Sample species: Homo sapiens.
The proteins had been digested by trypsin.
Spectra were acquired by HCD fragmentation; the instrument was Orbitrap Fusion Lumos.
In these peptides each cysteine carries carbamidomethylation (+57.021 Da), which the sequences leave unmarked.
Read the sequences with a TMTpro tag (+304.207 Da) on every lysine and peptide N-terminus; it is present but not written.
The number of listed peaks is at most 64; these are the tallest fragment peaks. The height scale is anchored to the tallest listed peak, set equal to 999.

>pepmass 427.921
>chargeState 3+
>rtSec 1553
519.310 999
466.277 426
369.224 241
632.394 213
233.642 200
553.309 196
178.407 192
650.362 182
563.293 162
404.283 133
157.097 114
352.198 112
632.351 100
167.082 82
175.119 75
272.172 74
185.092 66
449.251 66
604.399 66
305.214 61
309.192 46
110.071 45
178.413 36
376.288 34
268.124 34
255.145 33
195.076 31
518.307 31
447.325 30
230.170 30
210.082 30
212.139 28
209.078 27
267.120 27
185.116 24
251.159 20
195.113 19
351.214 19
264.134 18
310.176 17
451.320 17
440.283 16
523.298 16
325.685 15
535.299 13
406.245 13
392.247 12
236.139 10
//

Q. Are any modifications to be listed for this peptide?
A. The answer is no.

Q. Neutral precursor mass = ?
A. With 1.00728 as the proton mass, (m/z − 1.00728) × 3 = 1280.741 Da.

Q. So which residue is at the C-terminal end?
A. Arginine (R).

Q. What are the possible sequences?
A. VDIPSPPPR
Match probability: 99%

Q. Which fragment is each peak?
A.
m/z 157.097: internal PS-CO
m/z 167.082: internal PS-H2O
m/z 175.119: y1+
m/z 185.092: internal PS
m/z 185.116: y3++
m/z 195.113: internal PP
m/z 233.642: y4++
m/z 255.145: y2-NH3+
m/z 272.172: y2+
m/z 305.214: whole tag
m/z 325.685: y6++
m/z 351.214: y3-H2O+
m/z 352.198: y3-NH3+
m/z 369.224: y3+
m/z 376.288: a1+
m/z 404.283: b1+
m/z 449.251: y4-NH3+
m/z 466.277: y4+
m/z 519.310: b2+
m/z 535.299: y5-H2O+
m/z 553.309: y5+
m/z 604.399: a3+
m/z 632.351: y6-H2O+
m/z 632.394: b3+
m/z 650.362: y6+

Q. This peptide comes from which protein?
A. Kelch domain-containing protein 4 (KLHDC4, Q8TBB5), residues 110 to 118.